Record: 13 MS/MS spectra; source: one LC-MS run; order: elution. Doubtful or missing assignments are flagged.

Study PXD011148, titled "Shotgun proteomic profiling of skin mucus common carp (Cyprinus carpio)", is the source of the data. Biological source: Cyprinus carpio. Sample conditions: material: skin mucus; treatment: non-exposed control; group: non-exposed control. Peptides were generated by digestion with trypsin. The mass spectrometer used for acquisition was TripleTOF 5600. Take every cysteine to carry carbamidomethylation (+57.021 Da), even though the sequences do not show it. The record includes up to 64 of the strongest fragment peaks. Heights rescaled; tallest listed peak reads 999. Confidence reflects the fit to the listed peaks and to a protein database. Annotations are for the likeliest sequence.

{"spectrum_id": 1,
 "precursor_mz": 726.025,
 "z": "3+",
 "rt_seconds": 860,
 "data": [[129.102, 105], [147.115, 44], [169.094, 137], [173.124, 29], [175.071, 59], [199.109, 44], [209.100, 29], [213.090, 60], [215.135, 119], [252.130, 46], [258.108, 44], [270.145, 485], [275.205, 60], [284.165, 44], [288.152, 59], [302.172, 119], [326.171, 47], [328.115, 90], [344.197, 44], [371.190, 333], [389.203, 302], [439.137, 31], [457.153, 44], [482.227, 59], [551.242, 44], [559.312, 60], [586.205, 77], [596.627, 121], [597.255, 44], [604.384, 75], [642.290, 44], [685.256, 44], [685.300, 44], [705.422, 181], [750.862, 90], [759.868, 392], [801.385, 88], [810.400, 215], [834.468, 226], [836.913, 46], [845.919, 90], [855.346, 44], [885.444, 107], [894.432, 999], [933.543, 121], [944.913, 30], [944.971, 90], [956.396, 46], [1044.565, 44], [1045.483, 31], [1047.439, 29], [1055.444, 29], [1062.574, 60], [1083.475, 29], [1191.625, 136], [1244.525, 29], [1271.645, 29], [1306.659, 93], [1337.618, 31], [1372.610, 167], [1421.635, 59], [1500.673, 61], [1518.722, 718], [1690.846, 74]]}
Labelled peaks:
147.115  y1 +K
275.205  y2 +K
604.384  y5 +SNK
705.422  y6 +T
834.468  y7 +E
933.543  y8 +V
1062.574  y9 +E
1191.625  y10 +E
1306.659  y11 +D
1518.722  y13 +PD
759.868  y13²⁺
810.400  y14²⁺ +T
1690.846  y15 +A
845.919  y15²⁺
894.432  y16²⁺ +P
944.971  y17²⁺ +T
175.071  b2 +SS
288.152  b3 +I
389.203  b4 +T
129.102  y1-H2O
1044.565  y9-H2O
750.862  y13-H2O²⁺
801.385  y14-H2O²⁺
836.913  y15-H2O²⁺
885.444  y16-H2O²⁺
270.145  b3-H2O
371.190  b4-H2O
199.109  TP internal
302.172  SIT internal
328.115  PDD internal
482.227  PATPD internal
597.255  PATPDD internal
Best candidate: SSITPATPDDEEVETSNKKK - 99%
Share of listed intensity explained: 77%
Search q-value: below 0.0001

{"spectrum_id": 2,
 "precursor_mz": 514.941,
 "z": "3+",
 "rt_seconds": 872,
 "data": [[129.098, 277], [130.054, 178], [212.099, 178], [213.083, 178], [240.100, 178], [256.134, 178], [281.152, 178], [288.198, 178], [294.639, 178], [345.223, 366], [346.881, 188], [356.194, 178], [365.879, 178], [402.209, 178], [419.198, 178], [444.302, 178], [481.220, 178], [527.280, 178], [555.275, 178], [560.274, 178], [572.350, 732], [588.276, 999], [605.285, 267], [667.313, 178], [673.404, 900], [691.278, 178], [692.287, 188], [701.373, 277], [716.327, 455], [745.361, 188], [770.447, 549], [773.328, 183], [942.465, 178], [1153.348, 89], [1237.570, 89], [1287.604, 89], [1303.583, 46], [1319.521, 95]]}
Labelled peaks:
288.198  y2 +LR
345.223  y3 +G
572.350  y6 +GAV
673.404  y7 +T
770.447  y8 +P
402.209  b4
588.276  b6 +GE
294.639  b6²⁺
716.327  b7 +Q
1237.570  b14-H2O
560.274  a6
Best candidate: RGSTGEQGPTGAVGLR - 90%
Share of listed intensity explained: 50%
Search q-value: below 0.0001

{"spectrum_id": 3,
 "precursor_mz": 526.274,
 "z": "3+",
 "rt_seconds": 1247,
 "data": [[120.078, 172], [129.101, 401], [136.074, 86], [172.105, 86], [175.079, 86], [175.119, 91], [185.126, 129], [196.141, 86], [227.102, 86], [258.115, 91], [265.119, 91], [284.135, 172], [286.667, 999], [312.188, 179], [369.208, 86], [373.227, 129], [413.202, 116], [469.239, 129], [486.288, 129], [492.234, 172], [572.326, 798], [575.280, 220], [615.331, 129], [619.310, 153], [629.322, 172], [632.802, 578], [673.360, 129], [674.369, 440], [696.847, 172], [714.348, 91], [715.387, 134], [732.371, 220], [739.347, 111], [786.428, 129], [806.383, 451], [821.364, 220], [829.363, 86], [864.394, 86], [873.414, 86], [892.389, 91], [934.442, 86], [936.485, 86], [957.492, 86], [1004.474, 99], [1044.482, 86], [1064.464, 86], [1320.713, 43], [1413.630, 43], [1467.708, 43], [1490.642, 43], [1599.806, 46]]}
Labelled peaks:
175.119  y1 +R
572.326  y5
286.667  y5²⁺
575.280  y10²⁺
632.802  y11²⁺ +D
696.847  y12²⁺ +K
732.371  y13²⁺ +A
185.126  b2 +IA
Best candidate: IAKDFLDSDPSGRR - 90%
Share of listed intensity explained: 37%
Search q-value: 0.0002

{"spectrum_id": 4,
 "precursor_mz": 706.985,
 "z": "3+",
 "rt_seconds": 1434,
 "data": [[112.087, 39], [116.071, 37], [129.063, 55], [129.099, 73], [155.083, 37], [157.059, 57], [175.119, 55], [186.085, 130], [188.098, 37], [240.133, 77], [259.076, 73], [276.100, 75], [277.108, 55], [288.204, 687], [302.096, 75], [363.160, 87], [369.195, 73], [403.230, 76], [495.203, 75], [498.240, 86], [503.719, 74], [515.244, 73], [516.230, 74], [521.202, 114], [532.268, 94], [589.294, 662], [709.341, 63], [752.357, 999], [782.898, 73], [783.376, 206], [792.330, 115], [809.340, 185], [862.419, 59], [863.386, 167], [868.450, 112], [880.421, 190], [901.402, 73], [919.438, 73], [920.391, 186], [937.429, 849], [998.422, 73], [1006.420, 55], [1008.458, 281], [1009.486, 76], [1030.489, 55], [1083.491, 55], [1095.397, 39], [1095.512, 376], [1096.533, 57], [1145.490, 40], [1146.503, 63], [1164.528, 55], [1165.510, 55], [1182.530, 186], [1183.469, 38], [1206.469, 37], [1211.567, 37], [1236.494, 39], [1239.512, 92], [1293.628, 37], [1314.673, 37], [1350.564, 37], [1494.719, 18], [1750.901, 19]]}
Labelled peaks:
175.119  y1 +R
288.204  y2 +L
403.230  y3 +D
532.268  y4 +E
589.294  y5 +G
752.357  y6 +Y
880.421  y7 +Q
937.429  y8 +G
1008.458  y9 +A
1095.512  y10 +S
809.340  b6
1182.530  b10
1239.512  b11 +G
515.244  y4-NH3
862.419  y7-H2O
863.386  y7-NH3
919.438  y8-H2O
1164.528  y11-H2O
1165.510  y11-NH3
240.133  b2-NH3
792.330  b6-NH3
920.391  b7-NH3
1006.420  b8-H2O
503.719  b8-H2O²⁺
1350.564  b12-NH3
186.085  GQ internal
276.100  M(ox)Q internal
302.096  GED internal
112.087  immonium R-NH3
Best candidate: QKFEEM(ox)QSSAGQYGEDLR - 99%
Share of listed intensity explained: 74%
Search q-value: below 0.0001

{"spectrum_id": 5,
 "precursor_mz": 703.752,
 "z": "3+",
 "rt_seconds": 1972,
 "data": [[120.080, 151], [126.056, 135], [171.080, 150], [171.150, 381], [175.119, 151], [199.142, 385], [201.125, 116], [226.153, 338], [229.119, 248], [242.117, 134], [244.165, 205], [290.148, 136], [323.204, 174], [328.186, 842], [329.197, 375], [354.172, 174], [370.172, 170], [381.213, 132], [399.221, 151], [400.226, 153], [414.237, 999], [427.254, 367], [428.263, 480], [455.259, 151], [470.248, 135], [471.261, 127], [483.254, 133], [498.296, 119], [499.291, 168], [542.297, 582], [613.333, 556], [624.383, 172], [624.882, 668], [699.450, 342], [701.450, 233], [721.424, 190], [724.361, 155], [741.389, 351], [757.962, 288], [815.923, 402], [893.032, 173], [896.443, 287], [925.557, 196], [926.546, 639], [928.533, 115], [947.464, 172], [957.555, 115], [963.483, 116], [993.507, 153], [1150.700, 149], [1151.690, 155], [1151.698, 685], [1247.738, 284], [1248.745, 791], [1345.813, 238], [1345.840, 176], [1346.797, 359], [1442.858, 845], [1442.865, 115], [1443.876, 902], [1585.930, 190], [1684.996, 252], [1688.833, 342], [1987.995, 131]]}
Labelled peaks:
175.119  y1 +R
699.450  y6
925.557  y8 +PE
1150.700  y10 +PK
1247.738  y11 +P
624.383  y11²⁺
721.424  y13²⁺ +PP
199.142  b2 +VV
328.186  b3 +E
427.254  b4 +V
171.150  a2
Best candidate: VVEVVAAPPPPKPEPVVTKR - 90%
Share of listed intensity explained: 18%
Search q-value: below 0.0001

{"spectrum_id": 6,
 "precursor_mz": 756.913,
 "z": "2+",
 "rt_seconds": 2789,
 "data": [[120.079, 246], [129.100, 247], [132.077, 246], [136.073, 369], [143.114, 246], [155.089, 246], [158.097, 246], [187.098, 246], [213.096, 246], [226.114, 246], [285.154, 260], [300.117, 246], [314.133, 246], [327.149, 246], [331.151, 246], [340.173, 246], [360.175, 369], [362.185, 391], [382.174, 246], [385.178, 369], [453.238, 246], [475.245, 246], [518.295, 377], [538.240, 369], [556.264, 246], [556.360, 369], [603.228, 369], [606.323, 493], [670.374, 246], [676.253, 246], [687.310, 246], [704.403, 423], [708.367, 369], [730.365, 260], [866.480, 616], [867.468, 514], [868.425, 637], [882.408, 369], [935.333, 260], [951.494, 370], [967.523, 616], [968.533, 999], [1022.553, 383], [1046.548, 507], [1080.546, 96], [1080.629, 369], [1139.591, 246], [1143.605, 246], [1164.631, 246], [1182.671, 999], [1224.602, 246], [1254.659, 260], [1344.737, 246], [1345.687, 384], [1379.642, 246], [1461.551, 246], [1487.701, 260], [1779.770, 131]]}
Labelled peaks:
556.360  y5
866.480  y7 +YF
967.523  y8 +T
1080.629  y9 +L
1344.737  y11 +YT
1164.631  y10-NH3
120.079  immonium F
136.073  immonium Y
Best candidate: APYTLTYFPVKGR - 90%
Share of listed intensity explained: 16%
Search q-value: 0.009

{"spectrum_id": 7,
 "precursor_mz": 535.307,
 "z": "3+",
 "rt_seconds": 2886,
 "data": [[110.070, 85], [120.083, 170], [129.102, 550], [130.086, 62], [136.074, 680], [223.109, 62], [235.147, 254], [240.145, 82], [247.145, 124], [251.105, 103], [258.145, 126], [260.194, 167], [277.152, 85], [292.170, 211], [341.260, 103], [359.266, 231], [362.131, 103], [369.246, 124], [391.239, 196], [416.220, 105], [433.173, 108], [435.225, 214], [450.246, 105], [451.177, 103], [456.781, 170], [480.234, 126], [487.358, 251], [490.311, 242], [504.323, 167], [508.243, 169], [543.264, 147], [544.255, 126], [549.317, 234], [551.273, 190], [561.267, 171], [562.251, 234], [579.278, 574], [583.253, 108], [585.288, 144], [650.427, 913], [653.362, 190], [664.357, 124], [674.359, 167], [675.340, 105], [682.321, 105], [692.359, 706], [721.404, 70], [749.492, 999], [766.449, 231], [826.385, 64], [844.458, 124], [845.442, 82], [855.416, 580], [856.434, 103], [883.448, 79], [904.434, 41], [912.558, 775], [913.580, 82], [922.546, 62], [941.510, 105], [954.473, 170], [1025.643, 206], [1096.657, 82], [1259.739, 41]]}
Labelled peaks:
260.194  y2 +LK
359.266  y3 +V
487.358  y4 +K
650.427  y5 +Y
749.492  y6 +V
912.558  y7 +Y
456.781  y7²⁺
1025.643  y8 +I
1096.657  y9 +A
1259.739  y10 +Y
258.145  b2 +KE
508.243  b4 +SY
579.278  b5 +A
692.359  b6 +I
855.416  b7 +Y
129.102  y1-H2O
130.086  y1-NH3
561.267  b5-H2O
562.251  b5-NH3
674.359  b6-H2O
675.340  b6-NH3
664.357  b11-NH3²⁺
223.109  SY-CO internal
251.105  SY internal
435.225  SYAI internal
136.074  immonium Y
Best candidate: KESYAIYVYKVLK - 99%
Share of listed intensity explained: 63%
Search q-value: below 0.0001

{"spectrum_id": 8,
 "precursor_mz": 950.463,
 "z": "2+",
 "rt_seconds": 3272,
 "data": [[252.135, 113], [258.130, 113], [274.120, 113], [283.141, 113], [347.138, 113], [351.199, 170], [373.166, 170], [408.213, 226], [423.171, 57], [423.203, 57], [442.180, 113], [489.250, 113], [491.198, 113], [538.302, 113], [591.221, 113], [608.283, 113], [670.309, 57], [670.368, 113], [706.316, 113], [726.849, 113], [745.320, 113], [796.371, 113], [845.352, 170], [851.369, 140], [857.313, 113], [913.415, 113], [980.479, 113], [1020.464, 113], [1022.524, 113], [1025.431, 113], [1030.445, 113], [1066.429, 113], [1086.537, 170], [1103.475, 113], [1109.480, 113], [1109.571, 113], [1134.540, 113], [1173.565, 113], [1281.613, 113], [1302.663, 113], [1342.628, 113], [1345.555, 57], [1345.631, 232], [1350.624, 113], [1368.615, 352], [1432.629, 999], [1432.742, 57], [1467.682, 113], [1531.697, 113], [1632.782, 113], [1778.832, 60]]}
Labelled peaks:
670.368  y6
1086.537  y10
1173.565  y11 +S
1345.631  y13 +GD
1432.629  y14 +S
1531.697  y15 +V
1632.782  y16 +T
1109.571  y11-CH4SO
1281.613  y13-CH4SO
351.199  b4-H2O
796.371  b9-H2O
Best candidate: GPITVSGDSPM(ox)ATYVFGGK - 90%
Share of listed intensity explained: 34%
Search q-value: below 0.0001

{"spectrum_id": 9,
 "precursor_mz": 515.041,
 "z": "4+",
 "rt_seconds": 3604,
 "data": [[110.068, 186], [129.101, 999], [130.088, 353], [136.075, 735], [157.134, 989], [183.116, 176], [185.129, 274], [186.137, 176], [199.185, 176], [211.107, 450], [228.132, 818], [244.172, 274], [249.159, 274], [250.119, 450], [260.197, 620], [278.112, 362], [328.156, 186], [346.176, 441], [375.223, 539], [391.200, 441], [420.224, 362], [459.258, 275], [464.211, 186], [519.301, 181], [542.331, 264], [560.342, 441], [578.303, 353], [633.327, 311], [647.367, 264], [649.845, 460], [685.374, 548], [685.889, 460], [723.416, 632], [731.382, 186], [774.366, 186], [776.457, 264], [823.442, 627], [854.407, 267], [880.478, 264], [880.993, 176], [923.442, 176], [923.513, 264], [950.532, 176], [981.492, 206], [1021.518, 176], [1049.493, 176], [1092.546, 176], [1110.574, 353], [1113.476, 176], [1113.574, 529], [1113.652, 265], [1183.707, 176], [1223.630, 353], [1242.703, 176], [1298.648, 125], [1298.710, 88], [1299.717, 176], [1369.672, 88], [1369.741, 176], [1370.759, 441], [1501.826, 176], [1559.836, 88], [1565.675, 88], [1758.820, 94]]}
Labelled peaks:
260.197  y2 +LK
375.223  y3 +D
560.342  y5 +GK
723.416  y6 +Y
950.532  y8 +NL
1113.574  y9 +Y
1298.710  y11 +GK
1369.741  y12 +A
685.374  y12²⁺
823.442  y14²⁺ +YI
880.478  y15²⁺ +N
185.129  b2 +AI
129.101  y1-H2O
130.088  y1-NH3
542.331  y5-H2O
157.134  a2
391.200  LNY internal
420.224  AGKY internal
464.211  YGKD internal
136.075  immonium Y
Best candidate: AILNYIAGKYNLYGKDLK - 99%
Share of listed intensity explained: 45%
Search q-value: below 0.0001

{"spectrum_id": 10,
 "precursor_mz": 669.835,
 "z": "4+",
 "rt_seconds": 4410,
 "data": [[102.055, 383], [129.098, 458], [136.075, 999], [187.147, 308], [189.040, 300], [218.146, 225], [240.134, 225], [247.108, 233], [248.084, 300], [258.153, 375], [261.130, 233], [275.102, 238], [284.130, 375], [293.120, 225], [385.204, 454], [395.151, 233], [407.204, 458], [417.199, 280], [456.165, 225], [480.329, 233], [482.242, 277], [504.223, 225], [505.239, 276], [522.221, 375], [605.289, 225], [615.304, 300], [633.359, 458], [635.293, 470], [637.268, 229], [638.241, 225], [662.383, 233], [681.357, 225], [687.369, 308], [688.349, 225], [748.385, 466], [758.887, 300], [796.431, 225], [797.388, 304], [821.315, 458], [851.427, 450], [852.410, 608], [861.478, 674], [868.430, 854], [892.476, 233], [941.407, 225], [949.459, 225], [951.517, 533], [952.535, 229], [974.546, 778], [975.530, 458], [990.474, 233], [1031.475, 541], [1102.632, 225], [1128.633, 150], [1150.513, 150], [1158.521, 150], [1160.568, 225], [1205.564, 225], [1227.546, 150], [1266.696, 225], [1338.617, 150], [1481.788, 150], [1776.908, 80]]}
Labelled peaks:
635.293  y5
748.385  y6 +L
861.478  y7 +L
974.546  y8 +L
1102.632  y9 +K
261.130  b4²⁺
797.388  b6 +LY
868.430  b7 +A
1031.475  b8 +Y
681.357  b17³⁺
417.199  y3-NH3
504.223  b4-NH3
102.055  immonium E
136.075  immonium Y
Best candidate: YSNRLYAYEPADMKLLLSNMQR - 90%
Share of listed intensity explained: 33%
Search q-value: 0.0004

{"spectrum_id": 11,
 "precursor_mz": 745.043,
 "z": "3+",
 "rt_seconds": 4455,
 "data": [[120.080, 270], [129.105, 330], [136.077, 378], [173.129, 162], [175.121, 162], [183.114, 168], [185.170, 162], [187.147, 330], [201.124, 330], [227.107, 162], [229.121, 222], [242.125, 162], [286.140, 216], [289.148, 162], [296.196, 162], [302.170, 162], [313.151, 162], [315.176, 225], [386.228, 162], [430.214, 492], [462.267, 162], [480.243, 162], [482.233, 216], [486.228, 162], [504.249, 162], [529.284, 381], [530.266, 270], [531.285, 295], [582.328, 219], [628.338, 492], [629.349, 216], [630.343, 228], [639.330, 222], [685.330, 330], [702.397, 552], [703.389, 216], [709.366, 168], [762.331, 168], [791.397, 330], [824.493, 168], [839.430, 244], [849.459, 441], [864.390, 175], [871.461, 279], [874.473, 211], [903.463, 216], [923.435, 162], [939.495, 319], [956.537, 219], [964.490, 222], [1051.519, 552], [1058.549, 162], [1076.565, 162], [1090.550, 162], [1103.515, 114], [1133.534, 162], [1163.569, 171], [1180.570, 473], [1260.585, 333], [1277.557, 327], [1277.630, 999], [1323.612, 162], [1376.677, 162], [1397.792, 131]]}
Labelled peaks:
175.121  y1 +R
702.397  y6
849.459  y7 +F
964.490  y8 +D
1051.519  y9 +S
1180.570  y10 +E
1277.630  y11 +P
1376.677  y12 +V
903.463  y16²⁺
582.328  b6
956.537  b9 +FQV
1260.585  y11-NH3
296.196  b3-H2O
839.430  b8-H2O
939.495  b9-NH3
187.147  a2
430.214  PGFQ internal
529.284  PGFQV internal
120.080  immonium F
Best candidate: ITVNPGFQVPESDFSNNIVR - 90%
Share of listed intensity explained: 42%
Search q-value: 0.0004

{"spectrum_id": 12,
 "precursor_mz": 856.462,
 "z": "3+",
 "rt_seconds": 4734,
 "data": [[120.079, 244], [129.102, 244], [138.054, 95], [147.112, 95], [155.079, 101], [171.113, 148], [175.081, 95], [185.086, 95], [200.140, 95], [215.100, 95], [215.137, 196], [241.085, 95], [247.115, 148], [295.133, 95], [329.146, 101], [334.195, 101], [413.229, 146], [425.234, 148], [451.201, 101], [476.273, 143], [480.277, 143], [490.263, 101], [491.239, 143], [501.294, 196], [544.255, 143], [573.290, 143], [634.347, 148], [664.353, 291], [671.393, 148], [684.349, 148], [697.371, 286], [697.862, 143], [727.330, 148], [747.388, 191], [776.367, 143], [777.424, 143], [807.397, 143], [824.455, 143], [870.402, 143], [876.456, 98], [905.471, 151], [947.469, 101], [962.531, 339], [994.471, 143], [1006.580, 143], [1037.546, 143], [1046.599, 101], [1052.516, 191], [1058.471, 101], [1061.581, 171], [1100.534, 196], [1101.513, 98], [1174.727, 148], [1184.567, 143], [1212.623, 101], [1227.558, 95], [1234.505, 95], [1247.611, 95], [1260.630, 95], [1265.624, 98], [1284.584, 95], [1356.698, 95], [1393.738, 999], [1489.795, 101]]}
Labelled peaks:
147.112  y1 +K
1393.738  y12
697.371  y12²⁺
501.294  b5
664.353  b6 +Y
777.424  b7 +I
962.531  b9 +QG
1061.581  b10 +V
129.102  y1-H2O
1489.795  y13-NH3
120.079  immonium F
Best candidate: KGMALYIQGVIPTNAGRFEINFK - 90%
Share of listed intensity explained: 32%
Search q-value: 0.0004

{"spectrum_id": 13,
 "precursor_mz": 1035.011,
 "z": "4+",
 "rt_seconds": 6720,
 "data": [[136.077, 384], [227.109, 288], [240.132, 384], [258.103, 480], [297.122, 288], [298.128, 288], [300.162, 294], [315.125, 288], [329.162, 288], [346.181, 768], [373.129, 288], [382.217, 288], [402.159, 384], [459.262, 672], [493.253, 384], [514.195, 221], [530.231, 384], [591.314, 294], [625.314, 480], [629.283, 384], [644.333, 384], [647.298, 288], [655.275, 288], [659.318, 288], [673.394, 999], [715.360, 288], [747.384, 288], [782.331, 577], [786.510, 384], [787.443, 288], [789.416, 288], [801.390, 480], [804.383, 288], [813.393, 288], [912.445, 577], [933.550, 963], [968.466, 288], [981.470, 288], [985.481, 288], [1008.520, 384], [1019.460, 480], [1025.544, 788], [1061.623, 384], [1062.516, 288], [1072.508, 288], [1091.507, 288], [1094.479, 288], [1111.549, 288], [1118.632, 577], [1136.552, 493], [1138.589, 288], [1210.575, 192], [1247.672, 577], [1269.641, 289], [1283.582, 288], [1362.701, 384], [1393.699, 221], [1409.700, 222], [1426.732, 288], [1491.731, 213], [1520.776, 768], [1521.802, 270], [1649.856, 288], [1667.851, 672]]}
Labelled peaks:
346.181  y3 +GNR
459.262  y4 +L
673.394  y6 +TI
933.550  y8 +FI
1061.623  y9 +Q
1118.632  y10 +G
1247.672  y11 +E
1362.701  y12 +D
1520.776  y14 +GT
1667.851  y15 +F
912.445  b8
1025.544  b9 +I
329.162  y3-NH3
1649.856  y15-H2O
297.122  b3-NH3
782.331  b7-NH3
1136.552  b10-NH3
Best candidate: QQGIQEDLIQSDAQALFAAGEQKFGTDEGQFITILGNR - 45% or QQGLQEDLIQSDAQALFAAGEQKFGTDEGQFITILGNR - 45%